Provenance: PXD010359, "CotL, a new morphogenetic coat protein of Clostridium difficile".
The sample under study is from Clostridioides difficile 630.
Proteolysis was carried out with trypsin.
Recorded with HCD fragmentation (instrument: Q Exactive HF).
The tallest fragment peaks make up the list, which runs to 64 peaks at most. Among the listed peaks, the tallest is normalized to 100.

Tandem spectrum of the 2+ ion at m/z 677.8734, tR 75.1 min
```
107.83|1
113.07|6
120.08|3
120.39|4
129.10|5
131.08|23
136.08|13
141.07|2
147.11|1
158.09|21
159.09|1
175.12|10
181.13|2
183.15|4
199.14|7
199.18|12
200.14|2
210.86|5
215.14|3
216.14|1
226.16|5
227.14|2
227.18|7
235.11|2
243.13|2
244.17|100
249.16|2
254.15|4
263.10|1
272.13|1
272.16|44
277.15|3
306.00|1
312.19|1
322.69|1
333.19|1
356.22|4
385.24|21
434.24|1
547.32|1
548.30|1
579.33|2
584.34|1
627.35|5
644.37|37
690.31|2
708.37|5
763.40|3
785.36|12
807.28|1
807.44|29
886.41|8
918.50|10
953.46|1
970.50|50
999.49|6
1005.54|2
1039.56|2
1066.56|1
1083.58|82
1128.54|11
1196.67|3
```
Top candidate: [Carbamidomethyl]-TILYYPLTTGR
Confidence: favoured, 80%
Lower-ranked matches: something unlisted - outside chance, 20%
Precursor neutral mass: 1353.732 Da
What each peak is: 131.08 [a1], 136.08 [imm Y], 158.09 [y1-17], 175.12 [y1], 199.18 [internal IL-28], 215.14 [internal LT], 227.18 [internal IL], 244.17 [a2], 249.16 [internal LY-28], 254.15 [b2-18], 272.16 [b2], 277.15 [internal LY], 312.19 [internal PLT], 322.69 [y6(2+)], 333.19 [y3], 385.24 [b3], 434.24 [y4], 547.32 [y5], 548.30 [b4], 627.35 [y6-17], 644.37 [y6], 807.44 [y7], 970.50 [y8], 1066.56 [y9-17], 1083.58 [y9], 1196.67 [y10]